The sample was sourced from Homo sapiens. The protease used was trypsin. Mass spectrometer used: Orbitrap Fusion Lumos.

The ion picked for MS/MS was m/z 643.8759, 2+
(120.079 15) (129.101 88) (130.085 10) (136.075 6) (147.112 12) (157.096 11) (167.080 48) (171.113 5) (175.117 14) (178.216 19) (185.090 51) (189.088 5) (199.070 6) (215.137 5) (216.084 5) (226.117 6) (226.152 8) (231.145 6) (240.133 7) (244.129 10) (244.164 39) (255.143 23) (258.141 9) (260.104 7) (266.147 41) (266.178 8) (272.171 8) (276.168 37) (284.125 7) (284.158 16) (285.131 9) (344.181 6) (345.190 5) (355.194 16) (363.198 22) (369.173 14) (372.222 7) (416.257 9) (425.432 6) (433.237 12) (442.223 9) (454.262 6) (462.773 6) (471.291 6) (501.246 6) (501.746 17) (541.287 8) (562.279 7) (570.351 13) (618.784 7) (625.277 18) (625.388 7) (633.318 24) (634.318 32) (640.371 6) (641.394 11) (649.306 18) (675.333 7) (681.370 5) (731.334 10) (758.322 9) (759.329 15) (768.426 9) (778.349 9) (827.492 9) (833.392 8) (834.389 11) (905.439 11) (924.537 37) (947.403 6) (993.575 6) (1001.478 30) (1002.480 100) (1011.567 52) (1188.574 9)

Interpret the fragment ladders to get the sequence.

Precursor at m/z 643.8759 and 2+, hence neutral mass 1285.737 Da.

y series, C-terminal residue first, counted from water plus a proton (19.018):
y1 147.112: +128.094 = K
y2 244.164: +97.052 = P
y3 372.222: +128.058 = Q
y4 471.291: +99.069 = V
y5 570.351: +99.060 = V
y6 641.394: +71.043 = A
y 827.492: +186.098 = perhaps W, or S + V (order unknown)
y 924.537: +97.045 = P
y 1011.567: +87.030 = S
What is left from the last y ion to MH+: 275.18 = perhaps F + K (order unknown)

b ions in order from the N-terminus, measured from a proton (1.007):
b2 276.168: +275.161 = perhaps F + K (order unknown)
b3 363.198: +87.030 = S

The steps fix <gap 275.161>SP<gap 186.098>AVVQPK, where a mass stands for residues that they leave open.

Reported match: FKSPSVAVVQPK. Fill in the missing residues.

FK weighs 275.163, for the gap of 275.161.
SV weighs 186.100, for the gap of 186.098.
Calculated mass 1285.739 Da; observed 1285.737 Da.

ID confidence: almost certain
Peak assignments: 120.079 [F immonium] | 129.101 [y1-H2O] | 130.085 [y1-NH3] | 147.112 [y1] | 226.152 [y2-H2O] | 240.133 [internal-SVA-H2O] | 244.164 [y2] | 258.141 [internal-SVA] | 266.147 [internal-PSV-H2O] | 276.168 [b2] | 284.158 [internal-PSV] | 345.190 [b3-H2O] | 355.194 [y3-NH3] | 363.198 [b3] | 372.222 [y3] | 454.262 [y4-NH3] | 462.773 [y9 2+] | 471.291 [y4] | 570.351 [y5] | 641.394 [y6] | 827.492 [y8] | 924.537 [y9] | 993.575 [y10-H2O] | 1011.567 [y10]